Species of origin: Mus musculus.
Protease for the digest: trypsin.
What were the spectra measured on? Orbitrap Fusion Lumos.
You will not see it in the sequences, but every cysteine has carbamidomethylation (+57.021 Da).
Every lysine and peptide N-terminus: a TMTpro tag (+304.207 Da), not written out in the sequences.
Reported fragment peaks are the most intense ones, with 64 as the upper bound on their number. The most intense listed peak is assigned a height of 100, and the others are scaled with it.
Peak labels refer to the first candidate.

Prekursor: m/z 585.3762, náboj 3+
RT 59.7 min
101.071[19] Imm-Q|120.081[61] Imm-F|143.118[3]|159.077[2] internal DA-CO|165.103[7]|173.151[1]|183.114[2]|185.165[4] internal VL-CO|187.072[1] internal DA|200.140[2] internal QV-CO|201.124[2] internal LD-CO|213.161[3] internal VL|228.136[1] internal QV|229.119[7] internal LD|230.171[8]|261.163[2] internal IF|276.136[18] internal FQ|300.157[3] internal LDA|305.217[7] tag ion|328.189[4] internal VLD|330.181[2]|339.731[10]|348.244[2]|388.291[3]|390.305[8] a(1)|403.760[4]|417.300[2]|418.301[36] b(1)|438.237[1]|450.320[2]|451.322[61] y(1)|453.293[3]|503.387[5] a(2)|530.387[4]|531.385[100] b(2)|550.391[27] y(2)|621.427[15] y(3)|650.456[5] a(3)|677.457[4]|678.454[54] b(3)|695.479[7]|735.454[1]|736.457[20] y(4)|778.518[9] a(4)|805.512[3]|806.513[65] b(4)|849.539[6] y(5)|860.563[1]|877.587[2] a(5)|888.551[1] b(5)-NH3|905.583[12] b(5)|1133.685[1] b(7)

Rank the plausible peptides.
LIFQVLDAVK [99%]

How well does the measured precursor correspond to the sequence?
Referenced to the computed m/z of 585.3739, the error is +3.9 ppm.

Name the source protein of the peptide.
Calcium/calmodulin-dependent protein kinase type 1 (Camk1, Q91YS8), residues 121 to 130.

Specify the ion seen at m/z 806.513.
The ion at m/z 806.513 is b(4), corresponding to the first 4 residues (LIFQ), charge 1+.

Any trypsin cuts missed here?
Missed sites: 0.